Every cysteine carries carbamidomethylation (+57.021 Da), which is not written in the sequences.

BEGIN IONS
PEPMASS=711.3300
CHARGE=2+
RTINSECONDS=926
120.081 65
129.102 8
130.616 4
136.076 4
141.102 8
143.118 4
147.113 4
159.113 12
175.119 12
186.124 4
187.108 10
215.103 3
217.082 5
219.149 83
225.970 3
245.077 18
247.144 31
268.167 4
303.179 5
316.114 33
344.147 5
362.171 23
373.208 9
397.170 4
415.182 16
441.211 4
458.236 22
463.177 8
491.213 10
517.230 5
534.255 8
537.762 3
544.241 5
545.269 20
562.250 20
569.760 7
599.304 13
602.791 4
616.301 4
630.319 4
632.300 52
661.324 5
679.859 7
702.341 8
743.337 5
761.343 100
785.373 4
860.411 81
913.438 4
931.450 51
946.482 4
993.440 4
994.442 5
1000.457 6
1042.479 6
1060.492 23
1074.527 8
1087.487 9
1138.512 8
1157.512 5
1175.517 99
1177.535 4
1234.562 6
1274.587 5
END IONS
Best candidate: FVDEAVESSPGER
ID confidence: 99%
Monoisotopic mass: 1420.6470 Da | Precursor mass error: -1.1 ppm | Explained intensity: 80% | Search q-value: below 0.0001 | Precursor neutral mass: 1420.645 Da | Order not fixed by the main ion series: P10-E12
Ion assignments: 175.119 -> y1; 458.236 -> y4; 545.269 -> y5; 632.300 -> y6; 761.343 -> y7; 860.411 -> y8; 931.450 -> y9; 1060.492 -> y10; 1175.517 -> y11; 1274.587 -> y12; 247.144 -> b2; 362.171 -> b3; 491.213 -> b4; 562.250 -> b5; 661.324 -> b6; 441.211 -> y4-NH3; 743.337 -> y7-H2O; 913.438 -> y9-H2O; 1042.479 -> y10-H2O; 1157.512 -> y11-H2O; 544.241 -> b5-H2O; 219.149 -> a2; 534.255 -> a5; 215.103 -> internal VD; 217.082 -> internal ES; 245.077 -> internal DE; 316.114 -> internal DEA; 344.147 -> internal VDE; 415.182 -> internal VDEA; 120.081 -> Imm-F
Probable second peptide in the scan: SVFSSQADPEPEK, charge 2, m/z 710.83; its peaks: 147.113 -> y1; 187.108 -> b2; 373.208 -> y3; 599.304 -> y5; 785.373 -> y7; 1000.457 -> y9; 1087.487 -> y10; 1234.562 -> y11

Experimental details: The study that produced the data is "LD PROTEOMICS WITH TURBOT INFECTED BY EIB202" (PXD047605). Taxonomy: Scophthalmus maximus. The sample: material: liver lipid droplets; time: 48 hours post-injection; treatment: PBS injection (control). Protein digestion was performed with trypsin. Fragmentation by HCD; spectra measured on Q Exactive HF.